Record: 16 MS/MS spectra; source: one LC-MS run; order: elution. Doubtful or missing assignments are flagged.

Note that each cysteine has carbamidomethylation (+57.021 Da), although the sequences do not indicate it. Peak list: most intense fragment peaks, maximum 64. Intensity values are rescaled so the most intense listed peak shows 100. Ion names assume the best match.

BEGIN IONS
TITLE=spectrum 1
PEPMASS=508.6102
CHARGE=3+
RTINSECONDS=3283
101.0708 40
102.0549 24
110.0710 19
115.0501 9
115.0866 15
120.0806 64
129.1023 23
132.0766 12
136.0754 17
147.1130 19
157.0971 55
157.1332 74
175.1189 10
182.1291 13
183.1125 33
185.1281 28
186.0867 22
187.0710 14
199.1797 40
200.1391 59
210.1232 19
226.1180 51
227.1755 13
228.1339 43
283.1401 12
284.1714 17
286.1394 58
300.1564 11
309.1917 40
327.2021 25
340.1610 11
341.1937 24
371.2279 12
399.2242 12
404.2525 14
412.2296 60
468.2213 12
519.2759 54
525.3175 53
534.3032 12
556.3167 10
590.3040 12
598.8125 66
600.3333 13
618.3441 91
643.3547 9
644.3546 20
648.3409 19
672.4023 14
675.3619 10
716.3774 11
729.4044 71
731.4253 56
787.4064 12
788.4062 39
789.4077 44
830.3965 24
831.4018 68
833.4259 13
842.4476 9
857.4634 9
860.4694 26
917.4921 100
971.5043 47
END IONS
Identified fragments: y1 +K = 147.1130, y2 +H = 284.1714, y3 +G = 341.1937, y4 +A = 412.2296, y5 +I = 525.3175, y7 +GF = 729.4044, y8 +Q = 857.4634, y10 +GG = 971.5043, y12 2+ +PQ = 598.8125, y13 2+ +V = 648.3409, b2 +QV = 228.1339, b3 +V = 327.2021, y1-H2O = 129.1023, y12-NH3 2+ = 590.3040, b2-H2O = 210.1232, b3-H2O = 309.1917, b5-H2O = 534.3032, b9-H2O = 833.4259, a1 = 101.0708, a2 = 200.1391, int PQG = 283.1401, int PQGG = 340.1610, int PQGGQ = 468.2213, immonium H = 110.0710, immonium F = 120.0806
Peptide call: QVVPQGGQGFIAGHK with an M+1 precursor
Probability correct: 99%
Other candidates: n/a
Backbone bonds with an ion: 10 of 14

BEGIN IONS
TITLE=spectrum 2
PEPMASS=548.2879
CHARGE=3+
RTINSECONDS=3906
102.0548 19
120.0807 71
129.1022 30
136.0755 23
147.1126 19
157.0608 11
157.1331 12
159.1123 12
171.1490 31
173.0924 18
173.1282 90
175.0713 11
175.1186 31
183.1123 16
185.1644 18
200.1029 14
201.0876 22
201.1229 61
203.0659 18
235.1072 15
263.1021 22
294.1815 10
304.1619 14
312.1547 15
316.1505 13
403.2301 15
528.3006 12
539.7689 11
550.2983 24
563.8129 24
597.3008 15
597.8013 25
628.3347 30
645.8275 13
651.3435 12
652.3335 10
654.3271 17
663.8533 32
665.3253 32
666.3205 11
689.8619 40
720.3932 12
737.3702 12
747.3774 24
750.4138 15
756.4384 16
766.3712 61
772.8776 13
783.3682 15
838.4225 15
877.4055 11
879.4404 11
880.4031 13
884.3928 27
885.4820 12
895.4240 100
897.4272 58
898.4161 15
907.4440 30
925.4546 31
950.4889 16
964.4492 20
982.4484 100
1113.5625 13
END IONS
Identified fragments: y1 +R = 175.1186, y7 = 756.4384, y8 +E = 885.4820, y10 2+ +GL = 528.3006, y11 2+ +A = 563.8129, y12 2+ +E = 628.3347, y13 2+ +A = 663.8533, y14 2+ +L = 720.3932, b2 +SD = 203.0659, b3 +L = 316.1505, a2 = 175.0713, immonium E = 102.0548
Peptide call: SDLAEAGLEGKVEAPR with an M+1 precursor
Probability correct: 90%
Other candidates: n/a
Backbone bonds with an ion: 8 of 15

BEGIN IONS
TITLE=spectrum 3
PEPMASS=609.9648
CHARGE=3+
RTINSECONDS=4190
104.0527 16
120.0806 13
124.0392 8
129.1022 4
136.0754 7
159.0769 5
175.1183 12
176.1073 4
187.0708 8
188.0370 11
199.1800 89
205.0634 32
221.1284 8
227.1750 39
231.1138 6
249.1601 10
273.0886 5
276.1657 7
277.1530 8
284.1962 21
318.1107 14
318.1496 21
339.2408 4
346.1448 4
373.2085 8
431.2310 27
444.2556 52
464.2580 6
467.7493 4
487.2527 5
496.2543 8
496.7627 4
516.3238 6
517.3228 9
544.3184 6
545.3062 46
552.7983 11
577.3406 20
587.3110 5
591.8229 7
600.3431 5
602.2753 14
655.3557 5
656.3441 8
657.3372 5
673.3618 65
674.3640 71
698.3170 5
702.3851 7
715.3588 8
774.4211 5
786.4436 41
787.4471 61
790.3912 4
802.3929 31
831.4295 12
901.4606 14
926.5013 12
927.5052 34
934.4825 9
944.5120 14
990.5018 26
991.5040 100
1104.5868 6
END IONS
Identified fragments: y1 +R = 175.1183, y2 +T = 276.1657, y5 +PDV = 587.3110, y7 +KA = 786.4436, y12 2+ = 698.3170, b2-H2O = 231.1138, a2 = 221.1284, immonium F = 120.0806, immonium Y = 136.0754
Peptide call: FTAIN[Deamidated]DEYSKAPDVTR
Probability correct: 70%
Other candidates: another sequence or form [30%]

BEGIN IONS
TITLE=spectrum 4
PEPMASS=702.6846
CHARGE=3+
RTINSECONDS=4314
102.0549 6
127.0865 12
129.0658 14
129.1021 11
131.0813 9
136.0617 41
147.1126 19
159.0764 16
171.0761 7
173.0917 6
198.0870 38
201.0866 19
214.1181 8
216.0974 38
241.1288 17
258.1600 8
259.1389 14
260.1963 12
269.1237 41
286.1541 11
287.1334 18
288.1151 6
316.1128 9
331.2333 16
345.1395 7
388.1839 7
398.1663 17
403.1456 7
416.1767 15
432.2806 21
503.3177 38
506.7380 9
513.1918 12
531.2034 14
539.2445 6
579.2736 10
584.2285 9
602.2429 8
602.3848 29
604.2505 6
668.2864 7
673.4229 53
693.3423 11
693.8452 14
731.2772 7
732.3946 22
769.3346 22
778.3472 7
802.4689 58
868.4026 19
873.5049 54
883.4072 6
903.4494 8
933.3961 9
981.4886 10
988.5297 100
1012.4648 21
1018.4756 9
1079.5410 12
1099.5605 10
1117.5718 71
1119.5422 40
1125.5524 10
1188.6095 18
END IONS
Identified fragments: y1 +K = 147.1126, y5 = 539.2445, y6 +E = 668.2864, y7 +T = 769.3346, y8 +V = 868.4026, y9 +L = 981.4886, b9 = 1012.4648, b9 2+ = 506.7380, b10 +I = 1125.5524, y1-H2O = 129.1021, immonium E = 102.0549
Peptide call: IERDPSNAEILVTEN[Deamidated]GGYK
Probability correct: 85%
Other candidates: another sequence or form [15%]
Mass error: +2.0 ppm
Backbone bonds with an ion: 7 of 18

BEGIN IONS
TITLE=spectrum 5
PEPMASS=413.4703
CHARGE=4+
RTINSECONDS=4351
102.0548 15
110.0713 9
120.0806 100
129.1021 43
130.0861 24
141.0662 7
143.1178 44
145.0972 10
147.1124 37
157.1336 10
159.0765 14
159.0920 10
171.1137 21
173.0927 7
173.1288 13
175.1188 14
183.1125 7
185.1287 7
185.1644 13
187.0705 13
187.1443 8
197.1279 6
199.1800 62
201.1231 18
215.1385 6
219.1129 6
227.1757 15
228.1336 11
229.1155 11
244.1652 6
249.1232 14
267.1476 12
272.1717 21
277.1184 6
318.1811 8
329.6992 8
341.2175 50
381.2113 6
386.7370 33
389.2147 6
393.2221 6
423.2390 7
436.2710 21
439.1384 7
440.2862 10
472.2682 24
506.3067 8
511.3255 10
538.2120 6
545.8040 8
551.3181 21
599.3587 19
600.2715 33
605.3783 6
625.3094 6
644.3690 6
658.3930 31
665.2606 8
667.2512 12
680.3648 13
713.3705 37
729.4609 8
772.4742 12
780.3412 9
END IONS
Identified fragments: y1 +K = 147.1124, y7 = 772.4742, y7 2+ = 386.7370, y8 2+ +V = 436.2710, b4 = 439.1384, b5 +V = 538.2120, b6 +E = 667.2512, b7 +I = 780.3412, y1-NH3 = 130.0861, a2 = 129.1021, immonium E = 102.0548
Peptide call: VGEEVEIVGIRPTTK with an aluminium ion in place of three protons (+23.958 Da); the site is not settled
Probability correct: 40%
Other candidates: another sequence or form [60%]

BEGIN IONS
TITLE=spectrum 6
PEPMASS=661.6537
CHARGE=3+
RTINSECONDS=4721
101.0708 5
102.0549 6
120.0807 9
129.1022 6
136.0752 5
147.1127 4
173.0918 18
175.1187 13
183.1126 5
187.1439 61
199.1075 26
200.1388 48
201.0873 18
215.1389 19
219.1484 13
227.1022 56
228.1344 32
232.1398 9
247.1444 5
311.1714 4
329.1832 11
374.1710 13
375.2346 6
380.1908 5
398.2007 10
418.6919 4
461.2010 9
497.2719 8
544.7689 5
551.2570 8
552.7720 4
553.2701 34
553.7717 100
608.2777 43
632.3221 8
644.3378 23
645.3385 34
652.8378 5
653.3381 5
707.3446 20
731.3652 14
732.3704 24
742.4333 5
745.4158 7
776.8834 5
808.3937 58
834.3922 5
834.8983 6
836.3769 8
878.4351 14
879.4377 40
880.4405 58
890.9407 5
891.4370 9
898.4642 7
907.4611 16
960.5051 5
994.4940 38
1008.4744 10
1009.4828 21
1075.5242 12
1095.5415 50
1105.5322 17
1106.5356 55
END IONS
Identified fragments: y1 +R = 175.1187, y6 = 745.4158, y13 2+ = 776.8834, y14 2+ +D = 834.3922, y15 2+ +L = 890.9407, b2 +AE = 201.0873, a2 = 173.0918, immonium E = 102.0549, immonium Y = 136.0752, y14 2+ iso1 = 834.8983, y15 2+ iso1 = 891.4370
Peptide call: AELDTNSLNYDKDLVDR with an M+2 precursor
Probability correct: 65%
Other candidates: another sequence or form [35%]

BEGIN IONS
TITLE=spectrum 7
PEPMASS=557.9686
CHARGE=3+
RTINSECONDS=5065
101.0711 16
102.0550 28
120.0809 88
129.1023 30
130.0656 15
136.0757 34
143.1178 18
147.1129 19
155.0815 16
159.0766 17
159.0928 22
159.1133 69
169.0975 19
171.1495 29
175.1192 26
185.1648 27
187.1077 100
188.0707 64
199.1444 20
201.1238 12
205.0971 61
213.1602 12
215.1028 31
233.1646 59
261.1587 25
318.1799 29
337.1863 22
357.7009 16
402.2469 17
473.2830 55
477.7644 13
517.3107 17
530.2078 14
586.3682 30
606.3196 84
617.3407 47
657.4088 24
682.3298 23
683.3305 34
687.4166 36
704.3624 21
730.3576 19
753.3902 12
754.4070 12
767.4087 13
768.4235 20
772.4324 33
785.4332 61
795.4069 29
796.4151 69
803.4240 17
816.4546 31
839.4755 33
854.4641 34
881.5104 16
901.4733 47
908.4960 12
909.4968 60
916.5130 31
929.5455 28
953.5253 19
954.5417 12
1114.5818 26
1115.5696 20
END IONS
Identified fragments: y1 +R = 175.1192, y3 +QV = 402.2469, y4 +A = 473.2830, y7 +PFH = 854.4641, y9 +PY = 1114.5818, y10 2+ +P = 606.3196, b2 +LF = 261.1587, a2 = 233.1646, immonium Q = 101.0711, immonium F = 120.0809, immonium Y = 136.0757
Peptide call: LFAGAPPYPFHAQVR with an M+1 precursor
Probability correct: 99%
Other candidates: n/a
Backbone bonds with an ion: 7 of 14

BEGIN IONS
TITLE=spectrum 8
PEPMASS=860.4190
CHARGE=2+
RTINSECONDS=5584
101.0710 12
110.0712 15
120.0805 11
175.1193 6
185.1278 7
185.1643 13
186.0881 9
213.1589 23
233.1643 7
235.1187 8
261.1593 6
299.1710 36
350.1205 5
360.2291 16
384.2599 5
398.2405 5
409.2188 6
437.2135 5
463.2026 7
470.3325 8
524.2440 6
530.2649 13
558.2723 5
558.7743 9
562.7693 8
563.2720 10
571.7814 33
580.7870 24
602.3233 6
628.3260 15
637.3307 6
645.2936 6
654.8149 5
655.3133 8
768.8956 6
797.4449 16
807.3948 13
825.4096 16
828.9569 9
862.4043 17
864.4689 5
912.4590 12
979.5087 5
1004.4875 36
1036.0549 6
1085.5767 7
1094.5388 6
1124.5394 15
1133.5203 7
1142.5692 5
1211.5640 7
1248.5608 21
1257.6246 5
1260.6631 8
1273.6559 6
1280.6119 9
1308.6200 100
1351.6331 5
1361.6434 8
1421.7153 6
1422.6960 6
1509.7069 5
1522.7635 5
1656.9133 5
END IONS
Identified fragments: y1 +R = 175.1193, y5 = 558.2723, y6 +S = 645.2936, y10 = 1085.5767, b3 +MM[Oxidation]A = 350.1205, b4 +L = 463.2026
Peptide call: MM[Oxidation]ALGNVELVSPDGNR with an M+1 precursor
Probability correct: 30%
Other candidates: M[Oxidation]MALGNVELVSPDGNR with an M+1 precursor [20%]; another sequence or form [50%]
The peaks do not settle the modification site.

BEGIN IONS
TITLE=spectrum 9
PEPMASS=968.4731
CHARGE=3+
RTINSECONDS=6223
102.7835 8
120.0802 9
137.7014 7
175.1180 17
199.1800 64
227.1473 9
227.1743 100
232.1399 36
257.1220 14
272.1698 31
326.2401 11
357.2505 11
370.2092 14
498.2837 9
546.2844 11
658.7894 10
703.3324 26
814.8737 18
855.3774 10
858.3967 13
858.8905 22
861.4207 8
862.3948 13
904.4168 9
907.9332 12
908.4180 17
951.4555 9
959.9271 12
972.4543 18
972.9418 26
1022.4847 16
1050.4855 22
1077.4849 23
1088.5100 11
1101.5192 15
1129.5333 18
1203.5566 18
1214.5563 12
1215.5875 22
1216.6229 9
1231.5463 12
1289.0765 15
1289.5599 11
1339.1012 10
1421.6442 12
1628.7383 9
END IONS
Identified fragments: y1 +R = 175.1180, y2 +G = 232.1399, y7 = 703.3324, y11 = 1077.4849, y12 +H = 1214.5563, y16 = 1628.7383, y16 2+ = 814.8737, y17 2+ +S = 858.3967, y18 2+ +V = 907.9332, y19 2+ +E = 972.4543, y21 2+ +GV = 1050.4855, y23 2+ +GT = 1129.5333, y25 2+ +GF = 1231.5463, y26 2+ +N[Deamidated] = 1289.0765, b2 +LL = 227.1743, b3 +V = 326.2401, b5 +N[Deamidated]G = 498.2837, a2 = 199.1800, immonium F = 120.0802
Peptide call: LLVN[Deamidated]GFGTGVEVSPAM[Oxidation]VHGGPYPATSDGR with an M+1 precursor
Probability correct: 90%
Other candidates: n/a
Backbone bonds with an ion: 15 of 28

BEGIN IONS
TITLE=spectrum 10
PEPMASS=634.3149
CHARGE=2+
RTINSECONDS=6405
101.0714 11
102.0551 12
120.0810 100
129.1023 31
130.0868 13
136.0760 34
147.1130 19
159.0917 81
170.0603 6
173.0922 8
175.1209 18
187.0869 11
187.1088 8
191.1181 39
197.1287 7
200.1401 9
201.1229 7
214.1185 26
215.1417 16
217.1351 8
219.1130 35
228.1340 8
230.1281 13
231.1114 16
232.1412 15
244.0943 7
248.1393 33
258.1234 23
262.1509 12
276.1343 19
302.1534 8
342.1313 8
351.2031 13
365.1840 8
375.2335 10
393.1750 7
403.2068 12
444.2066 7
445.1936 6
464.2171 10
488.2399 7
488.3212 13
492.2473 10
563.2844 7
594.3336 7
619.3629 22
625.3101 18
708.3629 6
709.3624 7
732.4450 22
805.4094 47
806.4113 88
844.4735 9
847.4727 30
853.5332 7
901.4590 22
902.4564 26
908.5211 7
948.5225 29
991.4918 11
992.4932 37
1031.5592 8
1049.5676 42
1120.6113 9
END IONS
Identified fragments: y1 +K = 147.1130, y3 +GF = 351.2031, y6 +DEI = 708.3629, y7 +P = 805.4094, y7 2+ = 403.2068, y8 +W = 991.4918, b2 +QF = 276.1343, y1-H2O = 129.1023, y1-NH3 = 130.0868, b2-H2O = 258.1234, b3-H2O = 444.2066, a1 = 101.0714, a2 = 248.1393, int PDE = 342.1313, immonium E = 102.0551, immonium F = 120.0810, immonium W = 159.0917, y6 iso1 = 709.3624, y7 iso1 = 806.4113, y8 iso1 = 992.4932
Peptide call: QFWPDEIGFK with an M+1 precursor
Probability correct: 99%
Other candidates: n/a
Backbone bonds with an ion: 5 of 9

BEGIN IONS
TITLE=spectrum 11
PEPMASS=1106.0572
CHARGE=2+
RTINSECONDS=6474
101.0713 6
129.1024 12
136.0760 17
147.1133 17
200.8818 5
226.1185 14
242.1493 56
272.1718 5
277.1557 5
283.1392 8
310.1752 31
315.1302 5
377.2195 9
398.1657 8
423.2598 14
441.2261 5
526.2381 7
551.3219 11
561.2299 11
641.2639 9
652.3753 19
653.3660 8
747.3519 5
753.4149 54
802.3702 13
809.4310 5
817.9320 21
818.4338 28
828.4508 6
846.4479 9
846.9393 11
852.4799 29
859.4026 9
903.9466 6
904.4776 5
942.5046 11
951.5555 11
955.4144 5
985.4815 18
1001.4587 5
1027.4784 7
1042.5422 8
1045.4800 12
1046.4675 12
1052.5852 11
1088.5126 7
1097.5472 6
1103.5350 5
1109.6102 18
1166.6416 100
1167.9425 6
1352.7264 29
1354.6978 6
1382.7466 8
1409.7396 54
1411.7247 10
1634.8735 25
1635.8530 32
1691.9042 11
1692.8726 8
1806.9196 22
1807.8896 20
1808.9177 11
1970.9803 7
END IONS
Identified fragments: y1 +K = 147.1133, y2 +Y = 310.1752, y3 +L = 423.2598, y4 +Q = 551.3219, y5 +T = 652.3753, y6 +T = 753.4149, y7 +V = 852.4799, y8 +V = 951.5555, y9 +T = 1052.5852, y10 +G = 1109.6102, y11 +G = 1166.6416, y12 +W = 1352.7264, y13 +G = 1409.7396, y15 +PQ = 1634.8735, y15 2+ = 817.9320, y16 +G = 1691.9042, y16 2+ = 846.4479, y17 +N[Deamidated] = 1806.9196, y17 2+ = 903.9466, y18 2+ +Y = 985.4815, b3 +GAI = 242.1493, b8 = 802.3702, b9 +G = 859.4026, b10 +W = 1045.4800, y1-H2O = 129.1024, y15-NH3 2+ = 809.4310, b10-H2O = 1027.4784, a2 = 101.0713, precursor-NH3 2+ = 1097.5472, int PQ = 226.1185, int IY = 277.1557, int GPQ = 283.1392, int N[Deamidated]GPQ = 398.1657, int PQGWG = 526.2381, immonium Y = 136.0760, y15 2+ iso1 = 818.4338
Peptide call: GAIYN[Deamidated]GPQGWGGTVVTTQLYK
Probability correct: 98%
Other candidates: n/a
Mass error: -0.4 ppm
Backbone bonds with an ion: 17 of 20

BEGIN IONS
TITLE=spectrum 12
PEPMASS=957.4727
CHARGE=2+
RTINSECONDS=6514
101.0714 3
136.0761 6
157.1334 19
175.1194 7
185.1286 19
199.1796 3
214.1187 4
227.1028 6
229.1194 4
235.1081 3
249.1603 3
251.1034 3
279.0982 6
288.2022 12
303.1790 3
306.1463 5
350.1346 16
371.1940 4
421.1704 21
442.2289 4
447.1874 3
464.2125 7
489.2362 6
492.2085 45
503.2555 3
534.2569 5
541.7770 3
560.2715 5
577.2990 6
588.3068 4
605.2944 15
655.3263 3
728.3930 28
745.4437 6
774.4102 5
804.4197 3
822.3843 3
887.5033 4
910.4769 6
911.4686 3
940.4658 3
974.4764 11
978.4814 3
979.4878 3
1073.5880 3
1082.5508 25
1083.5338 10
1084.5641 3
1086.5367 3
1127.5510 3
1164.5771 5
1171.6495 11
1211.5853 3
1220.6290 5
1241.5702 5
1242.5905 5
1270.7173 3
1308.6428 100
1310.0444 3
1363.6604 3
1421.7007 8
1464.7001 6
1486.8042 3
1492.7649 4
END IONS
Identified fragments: y1 +R = 175.1194, y2 +I = 288.2022, y6 = 728.3930, y10 = 1082.5508, y10 2+ = 541.7770, y11 +E = 1211.5853, y12 +P = 1308.6428, y14 +AL = 1492.7649, b2 +DY = 279.0982, b3 +A = 350.1346, b4 +A = 421.1704, b5 +A = 492.2085, b6 +L = 605.2944, b14-H2O = 1363.6604, a2 = 251.1034, a5 = 464.2125, a6 = 577.2990, int AL-CO = 157.1334, int AL = 185.1286, int AAA = 214.1187, int PE = 227.1028, int VE = 229.1194, int YA = 235.1081, int YAA = 306.1463, immonium Y = 136.0761
Peptide call: DYAAALPEPAADPVEDIR with an M+1 precursor
Probability correct: 99%
Other candidates: n/a
Backbone bonds with an ion: 10 of 17

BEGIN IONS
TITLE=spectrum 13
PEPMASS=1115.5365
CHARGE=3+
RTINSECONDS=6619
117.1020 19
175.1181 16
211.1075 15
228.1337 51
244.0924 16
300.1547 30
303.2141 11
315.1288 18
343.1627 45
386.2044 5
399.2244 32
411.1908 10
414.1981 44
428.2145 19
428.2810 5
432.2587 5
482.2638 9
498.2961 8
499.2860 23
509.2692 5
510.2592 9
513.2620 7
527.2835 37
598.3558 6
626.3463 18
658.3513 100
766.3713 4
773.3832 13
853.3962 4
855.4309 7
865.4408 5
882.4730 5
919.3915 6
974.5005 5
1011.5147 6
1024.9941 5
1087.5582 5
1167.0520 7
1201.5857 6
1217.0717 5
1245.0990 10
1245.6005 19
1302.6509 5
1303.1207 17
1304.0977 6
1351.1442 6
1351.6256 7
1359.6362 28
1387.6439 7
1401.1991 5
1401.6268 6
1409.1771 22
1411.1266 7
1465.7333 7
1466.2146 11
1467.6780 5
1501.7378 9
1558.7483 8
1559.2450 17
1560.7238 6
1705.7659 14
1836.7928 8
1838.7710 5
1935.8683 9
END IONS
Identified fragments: y1 +R = 175.1181, y2 +K = 303.2141, y3 +E = 432.2587, y5 +PE = 658.3513, y6 +D = 773.3832, y9 +NSL = 1087.5582, y10 +N = 1201.5857, y12 +GE = 1387.6439, y15 +GTC = 1705.7659, y16 +M = 1836.7928, y17 +V = 1935.8683, y21 2+ = 1167.0520, y23 2+ +GV = 1245.0990, y25 2+ +ND = 1359.6362, y26 2+ +V = 1409.1771, y29 2+ +DAL = 1558.7483, b2 +VQ = 228.1337, b3 +D = 343.1627, b4 +A = 414.1981, b5 +L = 527.2835, b6 +V = 626.3463, b8 +ND = 855.4309, b10 +GV = 1011.5147, b2-NH3 = 211.1075, b5-H2O = 509.2692, b5-NH3 = 510.2592, a4 = 386.2044, a5 = 499.2860, a6 = 598.3558, int QD = 244.0924, int DAL = 300.1547, int QDA = 315.1288, int DALV = 399.2244, int QDAL = 428.2145, y23 2+ iso1 = 1245.6005, y29 2+ iso1 = 1559.2450
Peptide call: VQDALVNDGVNGLIVMGTCGENNSLDPEEKR with an M+1 precursor
Probability correct: 98%
Other candidates: n/a
Backbone bonds with an ion: 18 of 30

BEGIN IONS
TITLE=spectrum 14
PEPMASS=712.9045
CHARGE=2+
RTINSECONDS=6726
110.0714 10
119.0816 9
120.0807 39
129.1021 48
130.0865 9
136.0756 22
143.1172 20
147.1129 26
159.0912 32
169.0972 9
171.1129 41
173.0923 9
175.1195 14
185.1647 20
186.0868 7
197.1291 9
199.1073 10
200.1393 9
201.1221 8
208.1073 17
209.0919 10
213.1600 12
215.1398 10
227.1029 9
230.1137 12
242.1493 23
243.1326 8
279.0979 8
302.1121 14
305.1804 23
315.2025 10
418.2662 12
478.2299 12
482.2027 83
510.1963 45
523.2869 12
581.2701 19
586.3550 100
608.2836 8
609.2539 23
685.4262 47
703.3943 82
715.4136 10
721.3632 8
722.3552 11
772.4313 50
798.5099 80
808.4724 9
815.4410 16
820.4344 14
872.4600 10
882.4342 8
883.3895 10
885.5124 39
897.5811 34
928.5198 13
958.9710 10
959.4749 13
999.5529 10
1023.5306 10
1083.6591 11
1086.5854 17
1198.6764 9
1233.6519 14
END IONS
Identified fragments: y1 +K = 147.1129, y3 +GT = 305.1804, y4 +L = 418.2662, y6 +PA = 586.3550, y7 +V = 685.4262, y8 +I = 798.5099, y9 +V = 897.5811, y10 +W = 1083.6591, y11 +D = 1198.6764, y1-H2O = 129.1021, y1-NH3 = 130.0865, b2-H2O = 208.1073, b2-NH3 = 209.0919, b4-NH3 = 510.1963, b5-H2O = 608.2836, b6-H2O = 721.3632, b6-NH3 = 722.3552, b7-H2O = 820.4344, precursor-H2O 2+ = 703.3943, int LG-CO = 143.1172, int PA = 169.0972, int LG = 171.1129, int VI-CO = 185.1647, int VP = 197.1291, int VI = 213.1600, int ALG = 242.1493, int DW = 302.1121, immonium W = 159.0912
Peptide call: QPDWVIVPALGTK with an M+1 precursor
Probability correct: 99%
Other candidates: n/a
Backbone bonds with an ion: 9 of 12

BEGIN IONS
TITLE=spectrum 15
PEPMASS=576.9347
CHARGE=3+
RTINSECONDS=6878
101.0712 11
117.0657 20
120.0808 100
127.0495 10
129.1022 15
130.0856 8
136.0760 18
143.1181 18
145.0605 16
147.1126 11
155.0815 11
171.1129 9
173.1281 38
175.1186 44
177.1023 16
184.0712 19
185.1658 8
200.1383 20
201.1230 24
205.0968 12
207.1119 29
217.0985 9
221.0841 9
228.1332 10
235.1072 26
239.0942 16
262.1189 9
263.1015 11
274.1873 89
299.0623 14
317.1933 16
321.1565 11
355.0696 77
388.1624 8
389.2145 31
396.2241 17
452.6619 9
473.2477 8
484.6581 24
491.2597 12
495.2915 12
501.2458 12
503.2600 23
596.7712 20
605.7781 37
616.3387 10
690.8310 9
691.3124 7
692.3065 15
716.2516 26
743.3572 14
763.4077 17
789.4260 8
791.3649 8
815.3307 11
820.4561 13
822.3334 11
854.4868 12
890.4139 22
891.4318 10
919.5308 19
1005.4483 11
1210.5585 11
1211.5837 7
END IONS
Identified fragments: nothing assigned
Peptide call: no peptide assigned

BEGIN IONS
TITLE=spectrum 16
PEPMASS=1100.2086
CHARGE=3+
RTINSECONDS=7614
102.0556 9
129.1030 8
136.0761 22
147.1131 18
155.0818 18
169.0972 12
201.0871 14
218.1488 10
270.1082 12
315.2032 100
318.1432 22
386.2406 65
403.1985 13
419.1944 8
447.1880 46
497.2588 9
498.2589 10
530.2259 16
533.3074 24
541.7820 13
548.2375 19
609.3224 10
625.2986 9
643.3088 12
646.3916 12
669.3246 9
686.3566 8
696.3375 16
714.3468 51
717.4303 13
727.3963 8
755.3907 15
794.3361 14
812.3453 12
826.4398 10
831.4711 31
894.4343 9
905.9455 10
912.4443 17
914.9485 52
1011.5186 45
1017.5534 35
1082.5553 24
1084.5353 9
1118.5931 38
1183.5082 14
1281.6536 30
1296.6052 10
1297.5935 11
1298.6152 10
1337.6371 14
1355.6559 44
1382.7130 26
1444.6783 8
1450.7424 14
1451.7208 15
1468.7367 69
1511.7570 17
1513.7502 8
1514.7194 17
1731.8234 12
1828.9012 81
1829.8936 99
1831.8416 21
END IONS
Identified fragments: y1 +K = 147.1131, y2 +A = 218.1488, y3 +P = 315.2032, y4 +A = 386.2406, y5 +F = 533.3074, y6 +L = 646.3916, y7 +A = 717.4303, y8 +N = 831.4711, y9 +W = 1017.5534, y10 +T = 1118.5931, y11 +Y = 1281.6536, y12 +T = 1382.7130, y13 +E = 1511.7570, y15 +GY = 1731.8234, y16 +P = 1828.9012, y16 2+ = 914.9485, b2 +AP = 169.0972, b4 +SF = 403.1985, b7 +PDV = 714.3468, b9 +PT = 912.4443, b10 +V = 1011.5186, b11 +A = 1082.5553, b13 +ES = 1298.6152, b14 +G = 1355.6559, b15 +I = 1468.7367, y1-H2O = 129.1030, y16-H2O 2+ = 905.9455, b7-H2O = 696.3375, b9-H2O = 894.4343, b14-H2O = 1337.6371, a7 = 686.3566, int PG = 155.0818, int AE = 201.0871, int PGY = 318.1432, int SFPD = 447.1880, int PTVAE = 498.2589, int PGYET = 548.2375, int PDVPTV = 609.3224, int PSFPDV = 643.3088, immonium E = 102.0556, immonium Y = 136.0761, y16 iso1 = 1829.8936
Peptide call: APSFPDVPTVAESGIPGYETYTWNALFAPAK with an M+2 precursor
Probability correct: 98%
Other candidates: n/a
Backbone bonds with an ion: 23 of 30

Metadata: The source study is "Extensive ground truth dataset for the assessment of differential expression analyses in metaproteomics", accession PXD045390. Digestion enzyme: trypsin. For these measurements the instrument was Orbitrap Exploris 480 and fragmentation was done by HCD.